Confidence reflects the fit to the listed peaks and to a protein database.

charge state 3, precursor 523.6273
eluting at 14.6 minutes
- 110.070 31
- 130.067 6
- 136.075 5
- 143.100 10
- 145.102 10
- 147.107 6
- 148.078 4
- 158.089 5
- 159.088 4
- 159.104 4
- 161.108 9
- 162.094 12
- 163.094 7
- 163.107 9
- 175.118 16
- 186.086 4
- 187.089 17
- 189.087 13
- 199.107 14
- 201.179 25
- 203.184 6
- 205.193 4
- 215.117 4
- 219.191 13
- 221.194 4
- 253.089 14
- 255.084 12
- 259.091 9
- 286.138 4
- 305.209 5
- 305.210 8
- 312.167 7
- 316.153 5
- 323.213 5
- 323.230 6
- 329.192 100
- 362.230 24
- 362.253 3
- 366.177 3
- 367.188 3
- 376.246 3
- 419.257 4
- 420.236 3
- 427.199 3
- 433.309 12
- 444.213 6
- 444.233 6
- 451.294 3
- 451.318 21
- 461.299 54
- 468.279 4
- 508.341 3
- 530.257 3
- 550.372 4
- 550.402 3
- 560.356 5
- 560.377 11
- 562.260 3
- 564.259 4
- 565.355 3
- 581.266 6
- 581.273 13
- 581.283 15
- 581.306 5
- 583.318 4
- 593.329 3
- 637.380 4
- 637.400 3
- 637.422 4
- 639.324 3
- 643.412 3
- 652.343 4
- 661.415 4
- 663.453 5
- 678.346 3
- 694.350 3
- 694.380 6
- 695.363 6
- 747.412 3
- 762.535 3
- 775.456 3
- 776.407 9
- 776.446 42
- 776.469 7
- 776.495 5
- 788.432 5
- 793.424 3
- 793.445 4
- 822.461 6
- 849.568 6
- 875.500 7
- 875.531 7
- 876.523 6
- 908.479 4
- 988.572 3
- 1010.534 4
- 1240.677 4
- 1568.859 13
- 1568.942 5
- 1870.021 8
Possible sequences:
1. [iTRAQ8plex]-GVVTDVIHDPGR (99%)
Explained intensity: 48%
Cleavages seen: 10 of 11
Organism: Arachis hypogaea
Identified fragments: 110.070 (imm H) | 158.089 (y1-NH3) | 175.118 (y1) | 215.117 (y2-NH3) | 253.089 (HD internal) | 305.210 (tag ion) | 312.167 (y3-NH3) | 329.192 (y3) | 362.230 (b1) | 366.177 (IHD internal) | 427.199 (y4-NH3) | 433.309 (a2) | 444.213 (y4) | 461.299 (b2) | 560.377 (b3) | 564.259 (y5-NH3) | 581.283 (y5) | 643.412 (b4-H2O) | 661.415 (b4) | 694.350 (y6) | 776.407 (y7-NH3) | 776.446 (b5) | 793.424 (y7) | 875.500 (b6) | 988.572 (b7) | 1240.677 (b9) | 1568.859 (precursor)

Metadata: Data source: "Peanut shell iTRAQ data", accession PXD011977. Origin (species): Arachis hypogaea. Sample details: run type: fraction series; material: shell; extract: high-pH reversed-phase peptide fraction; itraq channels: mixed treatment conditions. The protein sample was treated with trypsin for digestion. Acquisition was done on TripleTOF 5600.